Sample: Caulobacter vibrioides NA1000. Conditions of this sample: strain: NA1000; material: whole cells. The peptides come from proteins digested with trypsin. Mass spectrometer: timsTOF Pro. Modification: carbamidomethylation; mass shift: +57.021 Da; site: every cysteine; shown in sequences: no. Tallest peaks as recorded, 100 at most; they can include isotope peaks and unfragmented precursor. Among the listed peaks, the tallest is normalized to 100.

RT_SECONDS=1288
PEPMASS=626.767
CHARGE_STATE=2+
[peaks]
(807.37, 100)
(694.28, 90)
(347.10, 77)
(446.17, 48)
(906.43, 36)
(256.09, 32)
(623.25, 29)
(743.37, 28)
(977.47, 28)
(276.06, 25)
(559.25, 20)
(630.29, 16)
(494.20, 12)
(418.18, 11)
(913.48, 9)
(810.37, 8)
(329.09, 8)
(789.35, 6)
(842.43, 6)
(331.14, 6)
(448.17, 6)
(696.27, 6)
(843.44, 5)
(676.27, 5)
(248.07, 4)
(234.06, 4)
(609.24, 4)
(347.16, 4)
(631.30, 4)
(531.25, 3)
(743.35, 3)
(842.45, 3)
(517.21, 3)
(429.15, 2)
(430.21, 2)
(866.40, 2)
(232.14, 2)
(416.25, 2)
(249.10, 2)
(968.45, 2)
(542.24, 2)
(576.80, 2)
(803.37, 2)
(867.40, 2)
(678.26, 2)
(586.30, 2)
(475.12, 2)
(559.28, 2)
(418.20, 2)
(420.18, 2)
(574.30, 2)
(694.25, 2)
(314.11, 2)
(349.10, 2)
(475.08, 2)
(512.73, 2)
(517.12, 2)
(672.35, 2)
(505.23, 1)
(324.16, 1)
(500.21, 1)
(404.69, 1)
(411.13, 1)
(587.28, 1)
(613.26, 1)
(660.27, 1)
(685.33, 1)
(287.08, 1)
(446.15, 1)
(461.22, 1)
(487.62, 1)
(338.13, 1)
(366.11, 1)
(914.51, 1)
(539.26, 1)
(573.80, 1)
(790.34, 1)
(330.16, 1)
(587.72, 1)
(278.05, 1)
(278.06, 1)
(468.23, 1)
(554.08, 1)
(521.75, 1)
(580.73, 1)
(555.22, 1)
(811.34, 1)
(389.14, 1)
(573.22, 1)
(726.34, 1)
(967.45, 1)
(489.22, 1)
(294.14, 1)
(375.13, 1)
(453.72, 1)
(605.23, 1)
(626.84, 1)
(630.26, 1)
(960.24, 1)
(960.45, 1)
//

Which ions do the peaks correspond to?
807.37 -> y7, 694.28 -> y6, 347.10 -> b3, 446.17 -> b4, 906.43 -> y8, 623.25 -> y5, 743.37 -> y7-CH4SO, 977.47 -> y9, 276.06 -> b2, 559.25 -> b5, 630.29 -> b6, 494.20 -> y4, 418.18 -> a4, 913.48 -> y9-CH4SO, 329.09 -> b3-H2O, 789.35 -> y7-H2O, 842.43 -> y8-CH4SO, 331.14 -> int(CAV), 843.44 -> y8-CH4SO 13C, 676.27 -> y6-H2O, 248.07 -> a2, 430.21 -> y4-CH4SO, 232.14 -> y2, 790.34 -> y7-NH3, 453.72 -> y8(2+), 605.23 -> y5-H2O, 960.45 -> y9-NH3

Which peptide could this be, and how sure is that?
* DCAVIAEM[Oxidation]DGR	firm

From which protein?
DNA-directed RNA polymerase subunit beta' (rpoC, Q9AAU1), residues 1143 to 1153.

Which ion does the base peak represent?
That peak, m/z 807.37, is y7: the last 7 residues (IAEMDGR), charge 1+.

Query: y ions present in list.
y2, y4, y5, y6, y7, y8 and y9.